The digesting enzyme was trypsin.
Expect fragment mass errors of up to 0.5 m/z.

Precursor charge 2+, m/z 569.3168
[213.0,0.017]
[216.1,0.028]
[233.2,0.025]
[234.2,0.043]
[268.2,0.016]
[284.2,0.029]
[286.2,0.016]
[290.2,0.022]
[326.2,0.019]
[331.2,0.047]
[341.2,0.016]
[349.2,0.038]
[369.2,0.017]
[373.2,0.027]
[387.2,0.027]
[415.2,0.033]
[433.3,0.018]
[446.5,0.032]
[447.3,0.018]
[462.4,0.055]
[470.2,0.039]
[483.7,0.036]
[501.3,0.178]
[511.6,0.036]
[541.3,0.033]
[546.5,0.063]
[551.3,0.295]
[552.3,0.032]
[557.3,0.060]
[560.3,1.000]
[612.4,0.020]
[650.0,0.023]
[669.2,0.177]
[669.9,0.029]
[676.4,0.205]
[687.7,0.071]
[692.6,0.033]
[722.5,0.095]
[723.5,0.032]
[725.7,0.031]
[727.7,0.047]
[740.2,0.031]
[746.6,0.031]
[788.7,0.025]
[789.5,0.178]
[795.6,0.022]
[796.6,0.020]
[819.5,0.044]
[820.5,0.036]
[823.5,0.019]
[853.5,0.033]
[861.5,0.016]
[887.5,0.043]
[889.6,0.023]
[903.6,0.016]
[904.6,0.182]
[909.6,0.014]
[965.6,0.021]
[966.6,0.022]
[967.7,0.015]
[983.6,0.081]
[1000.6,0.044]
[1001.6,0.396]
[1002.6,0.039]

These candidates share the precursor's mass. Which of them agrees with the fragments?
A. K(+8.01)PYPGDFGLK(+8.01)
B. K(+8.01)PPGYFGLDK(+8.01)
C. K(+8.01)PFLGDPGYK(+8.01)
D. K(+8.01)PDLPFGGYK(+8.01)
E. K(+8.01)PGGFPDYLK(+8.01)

D, i.e. K(+8.01)PDLPFGGYK(+8.01). Counting the matched b and y ions gives 7 for A, 8 for B, 7 for C, 11 for D and 7 for E.

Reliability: confident, 99%
Peak identities: 234.2 (b2), 290.2 (y5(2+)), 331.2 (b3-H2O), 349.2 (b3), 415.2 (y4-NH3), 462.4 (b4), 501.3 (y9(2+)), 541.3 (b5-H2O), 560.3 (parent-H2O(2+)), 676.4 (y6), 789.5 (y7), 820.5 (b8), 887.5 (y8-NH3), 904.6 (y8), 965.6 (b9-H2O), 966.6 (b9-NH3), 967.7 (b9-NH3 isotope), 983.6 (b9), 1001.6 (y9), 1002.6 (y9 isotope)